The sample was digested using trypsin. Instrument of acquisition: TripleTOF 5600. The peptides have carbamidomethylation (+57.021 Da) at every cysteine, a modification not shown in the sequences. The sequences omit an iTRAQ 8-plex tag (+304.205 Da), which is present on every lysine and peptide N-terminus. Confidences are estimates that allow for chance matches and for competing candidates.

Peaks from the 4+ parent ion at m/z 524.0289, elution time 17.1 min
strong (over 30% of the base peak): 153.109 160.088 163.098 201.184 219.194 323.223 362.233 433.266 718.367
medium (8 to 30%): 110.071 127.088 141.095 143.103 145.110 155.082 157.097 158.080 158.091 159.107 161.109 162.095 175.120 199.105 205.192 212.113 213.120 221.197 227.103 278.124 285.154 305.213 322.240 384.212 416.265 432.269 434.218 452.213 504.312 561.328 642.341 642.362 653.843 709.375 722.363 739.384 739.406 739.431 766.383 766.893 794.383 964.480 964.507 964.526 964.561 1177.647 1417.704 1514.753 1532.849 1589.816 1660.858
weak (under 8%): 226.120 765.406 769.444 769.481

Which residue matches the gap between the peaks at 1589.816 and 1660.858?
Observed difference: 71.042. Matching residue: alanine (A). Residue mass: 71.037.

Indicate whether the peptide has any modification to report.
None to report.

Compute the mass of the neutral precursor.
Taking the proton mass 1.00728 off the m/z and then multiplying by 4 gives 2092.086 Da.

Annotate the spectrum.
175.120: y1, 416.265: y3, 642.362: y5, 739.406: y6, 964.526: y8, 1177.647: y10, 653.843: y11(2+), 718.367: y12(2+), 766.893: y13(2+), 1589.816: y14, 1660.858: y15, 433.266: b1, 504.312: b2, 561.328: b3, 158.091: y1-NH3, 1417.704: y12-H2O, 709.375: y12-H2O(2+), 1514.753: y13-H2O, 766.383: b12-NH3(2+), 226.120: int(AGP), 452.213: int(QPPE), 305.213: whole tag

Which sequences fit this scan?
QAGPEEGRPQPPEQLR
ID confidence: near certain

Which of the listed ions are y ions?
y1, y3, y5, y6, y8, y10, y11, y12, y13, y14 and y15.